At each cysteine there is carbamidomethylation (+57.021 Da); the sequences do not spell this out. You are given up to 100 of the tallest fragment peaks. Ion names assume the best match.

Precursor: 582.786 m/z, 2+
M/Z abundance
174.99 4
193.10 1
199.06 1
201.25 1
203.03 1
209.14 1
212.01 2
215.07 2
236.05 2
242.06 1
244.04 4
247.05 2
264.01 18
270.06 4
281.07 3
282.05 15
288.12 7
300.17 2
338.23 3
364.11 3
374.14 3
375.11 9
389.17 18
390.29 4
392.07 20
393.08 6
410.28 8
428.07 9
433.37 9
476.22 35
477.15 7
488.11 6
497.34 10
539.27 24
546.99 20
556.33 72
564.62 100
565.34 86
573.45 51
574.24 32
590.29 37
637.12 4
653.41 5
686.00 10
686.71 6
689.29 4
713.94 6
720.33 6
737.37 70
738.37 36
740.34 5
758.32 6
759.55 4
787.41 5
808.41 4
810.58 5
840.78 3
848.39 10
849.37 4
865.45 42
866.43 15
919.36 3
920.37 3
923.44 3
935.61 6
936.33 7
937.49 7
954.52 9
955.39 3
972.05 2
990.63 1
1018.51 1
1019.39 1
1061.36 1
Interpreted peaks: y1 +R (174.99); y2 +I (288.12); y3 +T (389.17); y4 +S (476.22); y5 +N (590.29); y6 +F (737.37); y7 +Q (865.45); y7 2+ (433.37); y8 2+ +Q (497.34); b2 +(ac)-EQ (300.17); b3 +Q (428.07); b5 +FN (689.29); y2-H2O (270.06); y6-NH3 (720.33); y7-NH3 (848.39); b2-H2O (282.05); b6-H2O (758.32); precursor-H2O 2+ (573.45); y3 13C (390.29); y4 13C (477.15); y6 13C (738.37); y7 13C (866.43)
Proposed sequence: (ac)-EQQFNSTIR
Probability correct: 60%
Also possible: none

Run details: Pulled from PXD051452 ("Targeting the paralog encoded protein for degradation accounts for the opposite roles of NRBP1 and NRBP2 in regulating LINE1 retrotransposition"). Source species: Homo sapiens. CHAPS lysis, anti-NRBP1/2 or IgG immunoprecipitation on Protein G Dynabeads, 4–12% Bis-Tris gel, in-gel trypsin digestion; nanoLC C18 on LTQ Orbitrap XL (TOP5) or Orbitrap Elite (TOP25), data-dependent acquisition. Conditions of this sample: strain: MCF-7; material: cells; extract: immunoprecipitate, in-gel trypsin digest. Enzymatic digestion was performed using trypsin. Expect fragment mass errors of up to 0.5 m/z.